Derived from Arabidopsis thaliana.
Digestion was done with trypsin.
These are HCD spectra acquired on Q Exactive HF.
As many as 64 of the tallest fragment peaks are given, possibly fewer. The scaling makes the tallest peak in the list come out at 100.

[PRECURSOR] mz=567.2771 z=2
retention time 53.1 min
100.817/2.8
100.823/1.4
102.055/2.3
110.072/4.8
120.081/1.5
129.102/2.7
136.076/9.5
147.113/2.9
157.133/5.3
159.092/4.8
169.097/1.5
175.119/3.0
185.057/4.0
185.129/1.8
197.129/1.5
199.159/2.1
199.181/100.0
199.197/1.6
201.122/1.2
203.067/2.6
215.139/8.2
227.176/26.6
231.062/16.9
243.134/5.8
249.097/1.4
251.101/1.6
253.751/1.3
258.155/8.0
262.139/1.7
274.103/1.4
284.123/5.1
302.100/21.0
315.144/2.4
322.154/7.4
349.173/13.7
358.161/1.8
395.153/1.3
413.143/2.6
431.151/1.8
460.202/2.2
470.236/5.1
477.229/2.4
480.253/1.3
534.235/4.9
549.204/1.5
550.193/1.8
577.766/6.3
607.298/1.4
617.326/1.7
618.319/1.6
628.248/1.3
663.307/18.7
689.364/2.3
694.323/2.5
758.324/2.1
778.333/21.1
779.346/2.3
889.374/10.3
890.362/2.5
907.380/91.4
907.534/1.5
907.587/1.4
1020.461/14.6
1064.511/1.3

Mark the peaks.
102.055 [imm E] | 129.102 [y1-H2O] | 147.113 [y1] | 159.092 [imm W] | 185.057 [internal SD-H2O] | 199.181 [a2] | 203.067 [internal SD] | 215.139 [internal IE-CO] | 227.176 [b2] | 243.134 [internal IE] | 262.139 [y2] | 315.144 [internal WQ] | 349.173 [y3] | 358.161 [internal IED] | 460.202 [y4-NH3] | 477.229 [y4] | 663.307 [y5] | 778.333 [y6] | 889.374 [y7-H2O] | 907.380 [y7] | 1020.461 [y8]

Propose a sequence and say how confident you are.
#1 LIEDWQSDK (high, 99%)

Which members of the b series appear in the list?
b2.

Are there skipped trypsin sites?
The peptide contains none.

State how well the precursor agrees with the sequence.
Theoretical m/z 567.2773; mass error -0.4 ppm.